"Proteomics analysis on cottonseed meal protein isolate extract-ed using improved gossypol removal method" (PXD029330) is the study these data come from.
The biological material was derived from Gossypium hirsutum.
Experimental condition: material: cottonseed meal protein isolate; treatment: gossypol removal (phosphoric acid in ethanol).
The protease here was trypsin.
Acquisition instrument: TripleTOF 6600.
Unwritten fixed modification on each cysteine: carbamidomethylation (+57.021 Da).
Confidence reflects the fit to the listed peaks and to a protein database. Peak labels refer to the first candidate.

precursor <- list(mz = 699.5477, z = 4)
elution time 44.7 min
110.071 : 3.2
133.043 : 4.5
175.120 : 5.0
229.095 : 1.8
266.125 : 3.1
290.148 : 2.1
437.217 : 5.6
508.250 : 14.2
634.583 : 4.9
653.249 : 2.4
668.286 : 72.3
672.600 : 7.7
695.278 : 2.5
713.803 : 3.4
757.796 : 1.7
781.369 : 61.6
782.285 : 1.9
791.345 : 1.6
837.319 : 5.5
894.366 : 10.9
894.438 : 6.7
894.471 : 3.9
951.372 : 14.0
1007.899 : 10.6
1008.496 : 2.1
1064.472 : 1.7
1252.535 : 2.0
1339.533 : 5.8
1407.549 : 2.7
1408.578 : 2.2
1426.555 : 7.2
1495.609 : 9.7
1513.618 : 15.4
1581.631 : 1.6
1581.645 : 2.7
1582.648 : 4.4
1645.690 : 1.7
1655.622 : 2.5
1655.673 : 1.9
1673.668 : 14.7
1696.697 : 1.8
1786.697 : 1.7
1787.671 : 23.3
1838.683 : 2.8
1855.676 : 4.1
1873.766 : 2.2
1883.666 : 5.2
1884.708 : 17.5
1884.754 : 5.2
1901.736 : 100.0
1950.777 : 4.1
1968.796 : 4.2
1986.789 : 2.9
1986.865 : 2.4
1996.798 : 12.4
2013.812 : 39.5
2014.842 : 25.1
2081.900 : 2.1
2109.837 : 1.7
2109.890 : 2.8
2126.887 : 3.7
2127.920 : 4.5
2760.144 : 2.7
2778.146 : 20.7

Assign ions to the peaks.
175.120 (y1 +R); 290.148 (y2 +D); 437.217 (y3 +F); 508.250 (y4 +A); 668.286 (y5 +C); 781.369 (y6 +L); 894.438 (y7 +L); 1008.496 (y8 +N); 266.125 (b2 +HQ); 653.249 (b5 +EEE); 782.285 (b6 +E); 1252.535 (b10); 1339.533 (b11 +S); 1426.555 (b12 +S); 713.803 (b12 2+); 1513.618 (b13 +S); 1673.668 (b14 +C); 837.319 (b14 2+); 1787.671 (b15 +N); 1901.736 (b16 +N); 951.372 (b16 2+); 634.583 (b16 3+); 2014.842 (b17 +L); 1007.899 (b17 2+); 2127.920 (b18 +L); 1064.472 (b18 2+); 1655.673 (y14-NH3); 1408.578 (b12-H2O); 1495.609 (b13-H2O); 1655.622 (b14-H2O); 1884.708 (b16-NH3); 1996.798 (b17-H2O); 2109.890 (b18-H2O); 229.095 (int NN); 110.071 (immonium H); 133.043 (immonium C(cam))

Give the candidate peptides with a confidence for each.
HQEEEEQGRESSSCNNLLCAFDR - 99%

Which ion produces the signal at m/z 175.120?
Ion y1 is the peak at m/z 175.120: the last residue (R), charge 1+.